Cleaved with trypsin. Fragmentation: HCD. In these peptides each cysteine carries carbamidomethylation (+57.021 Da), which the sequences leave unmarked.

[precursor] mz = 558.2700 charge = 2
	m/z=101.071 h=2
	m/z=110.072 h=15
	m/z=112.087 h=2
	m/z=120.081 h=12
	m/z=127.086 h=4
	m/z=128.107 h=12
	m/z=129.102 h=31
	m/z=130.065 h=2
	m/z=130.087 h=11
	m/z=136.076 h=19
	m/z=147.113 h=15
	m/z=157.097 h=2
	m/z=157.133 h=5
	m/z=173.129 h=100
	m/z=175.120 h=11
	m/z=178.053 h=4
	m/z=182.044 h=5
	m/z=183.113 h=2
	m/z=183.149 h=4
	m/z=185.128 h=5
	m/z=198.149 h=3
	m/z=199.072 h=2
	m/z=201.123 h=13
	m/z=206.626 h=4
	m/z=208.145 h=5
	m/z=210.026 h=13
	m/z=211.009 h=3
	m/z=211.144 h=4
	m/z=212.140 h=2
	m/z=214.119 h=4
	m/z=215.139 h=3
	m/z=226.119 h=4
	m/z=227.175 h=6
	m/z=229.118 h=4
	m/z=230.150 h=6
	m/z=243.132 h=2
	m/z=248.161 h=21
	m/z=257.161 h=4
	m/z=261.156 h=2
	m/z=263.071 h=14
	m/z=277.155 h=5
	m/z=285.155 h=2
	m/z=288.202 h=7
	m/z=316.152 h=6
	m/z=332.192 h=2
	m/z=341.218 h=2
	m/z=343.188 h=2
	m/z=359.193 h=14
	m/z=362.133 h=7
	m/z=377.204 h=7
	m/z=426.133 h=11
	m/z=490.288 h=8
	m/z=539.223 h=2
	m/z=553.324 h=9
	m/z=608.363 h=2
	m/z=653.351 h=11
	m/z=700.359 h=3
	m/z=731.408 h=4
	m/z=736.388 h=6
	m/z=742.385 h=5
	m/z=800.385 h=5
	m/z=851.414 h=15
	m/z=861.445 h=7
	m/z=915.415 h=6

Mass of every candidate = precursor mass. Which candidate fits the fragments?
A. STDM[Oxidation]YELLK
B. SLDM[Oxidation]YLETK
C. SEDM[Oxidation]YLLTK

The answer is B.

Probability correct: 99%
Annotation:
173.129  a2
129.102  y1-18
248.161  y2
136.076  imm. Y
147.113  y1
851.414  y7-64
359.193  y3-18
263.071  int. DM[Oxidation]
201.123  b2
130.087  y1-17
426.133  int. DM[Oxidation]Y
653.351  y5
490.288  y4
377.204  y3
736.388  y6-64
316.152  b3
230.150  y2-18
915.415  y7
800.385  y6
277.155  int. YL
229.118  int. LD
215.139  int. LE-28
243.132  int. LE
183.113  b2-18